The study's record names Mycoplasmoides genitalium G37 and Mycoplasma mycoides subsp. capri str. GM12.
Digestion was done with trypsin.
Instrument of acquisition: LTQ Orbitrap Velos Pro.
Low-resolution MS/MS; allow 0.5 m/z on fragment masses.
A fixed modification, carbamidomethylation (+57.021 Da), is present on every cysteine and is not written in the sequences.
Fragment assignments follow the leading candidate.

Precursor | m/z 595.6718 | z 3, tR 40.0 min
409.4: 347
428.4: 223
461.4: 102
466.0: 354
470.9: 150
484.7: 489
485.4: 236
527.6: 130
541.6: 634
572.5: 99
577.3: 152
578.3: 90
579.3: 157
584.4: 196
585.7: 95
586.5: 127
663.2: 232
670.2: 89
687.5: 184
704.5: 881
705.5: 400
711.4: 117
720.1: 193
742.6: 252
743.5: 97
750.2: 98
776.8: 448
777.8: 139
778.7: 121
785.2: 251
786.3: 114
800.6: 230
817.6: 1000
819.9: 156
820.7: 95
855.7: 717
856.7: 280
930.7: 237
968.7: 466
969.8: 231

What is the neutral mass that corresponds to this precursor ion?
That works out to 1783.994 Da: (m/z − 1.00728) × 3.

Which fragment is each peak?
m/z 461.4: y_4+
m/z 704.5: y_6+ +NE
m/z 817.6: y_7+ +I
m/z 409.4: y_7++
m/z 930.7: y_8+ +I
m/z 466.0: y_8++
m/z 742.6: b_6+
m/z 855.7: b_7+ +I
m/z 428.4: b_7++
m/z 968.7: b_8+ +I
m/z 484.7: b_8++
m/z 541.6: b_9++ +I
m/z 663.2: b_11++ +NE
m/z 720.1: b_12++ +N
m/z 776.8: b_13++ +I
m/z 572.5: y_5-H2O+
m/z 687.5: y_6-NH3+
m/z 800.6: y_7-NH3+
m/z 705.5: y_6+ 13C
m/z 743.5: b_6+ 13C
m/z 856.7: b_7+ 13C
m/z 969.8: b_8+ 13C

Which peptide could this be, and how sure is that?
KELIEEIIINENISK, probability 0.99

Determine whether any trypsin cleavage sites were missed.
1; cleavage was missed after K1.

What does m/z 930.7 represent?
The peak at m/z 930.7 comes from y_8+, that is, the last 8 residues (IINENISK), charge 1+.

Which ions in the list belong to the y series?
y4, y6, y7 and y8.

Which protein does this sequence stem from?
DNA-binding protein HU 1 (hupA, A0AAE2EIR9, Mycoplasma mycoides), residues 4 to 18.